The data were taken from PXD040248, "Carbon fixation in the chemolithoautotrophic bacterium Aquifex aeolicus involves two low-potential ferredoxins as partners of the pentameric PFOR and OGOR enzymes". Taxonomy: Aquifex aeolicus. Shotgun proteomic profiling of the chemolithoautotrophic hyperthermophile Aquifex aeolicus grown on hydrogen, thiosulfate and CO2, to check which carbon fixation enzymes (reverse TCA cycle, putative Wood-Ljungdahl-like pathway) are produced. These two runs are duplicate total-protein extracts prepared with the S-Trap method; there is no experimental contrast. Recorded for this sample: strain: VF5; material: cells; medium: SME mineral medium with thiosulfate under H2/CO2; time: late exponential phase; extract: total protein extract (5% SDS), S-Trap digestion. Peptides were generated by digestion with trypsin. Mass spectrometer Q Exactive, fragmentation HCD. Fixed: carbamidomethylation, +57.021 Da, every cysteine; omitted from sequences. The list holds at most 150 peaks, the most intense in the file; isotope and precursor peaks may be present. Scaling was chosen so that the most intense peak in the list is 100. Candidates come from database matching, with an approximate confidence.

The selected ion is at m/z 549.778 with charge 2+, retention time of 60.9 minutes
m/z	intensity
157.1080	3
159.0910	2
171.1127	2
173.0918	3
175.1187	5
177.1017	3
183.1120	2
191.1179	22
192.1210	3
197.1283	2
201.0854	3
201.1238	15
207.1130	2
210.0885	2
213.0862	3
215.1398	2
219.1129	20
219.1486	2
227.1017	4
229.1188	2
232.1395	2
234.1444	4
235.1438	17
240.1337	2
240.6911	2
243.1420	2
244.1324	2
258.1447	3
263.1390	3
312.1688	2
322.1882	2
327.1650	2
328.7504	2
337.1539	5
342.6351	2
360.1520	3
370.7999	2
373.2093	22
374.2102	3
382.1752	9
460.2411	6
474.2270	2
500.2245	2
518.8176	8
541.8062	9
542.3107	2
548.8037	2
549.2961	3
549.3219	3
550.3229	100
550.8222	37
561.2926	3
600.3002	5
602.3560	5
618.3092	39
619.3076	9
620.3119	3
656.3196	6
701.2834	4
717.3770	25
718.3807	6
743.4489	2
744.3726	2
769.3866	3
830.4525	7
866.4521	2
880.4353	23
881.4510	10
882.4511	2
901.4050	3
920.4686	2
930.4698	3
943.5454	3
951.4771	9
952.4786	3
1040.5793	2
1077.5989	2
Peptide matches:
- FAYVGTSPEK (confident, 99%)
Modified residues: none
Backbone bonds with an ion: 7 of 9
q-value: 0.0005
Source protein: Processing protease (ymxG, O67945)
Residues: 317-326
Protein's organism: Aquifex aeolicus
Matched peaks:
191.1179 → a(2)
192.1210 → a(2) isotope
219.1129 → b(2)
227.1017 → internal PE
235.1438 → internal YV-28
258.1447 → y(2)-18
263.1390 → internal YV
373.2093 → y(3)
374.2102 → y(3) isotope
382.1752 → b(3)
460.2411 → y(4)
561.2926 → y(5)
600.3002 → y(6)-18
618.3092 → y(6)
619.3076 → y(6) isotope
620.3119 → y(6) 2nd isotope
717.3770 → y(7)
718.3807 → y(7) isotope
880.4353 → y(8)
951.4771 → y(9)
952.4786 → y(9) isotope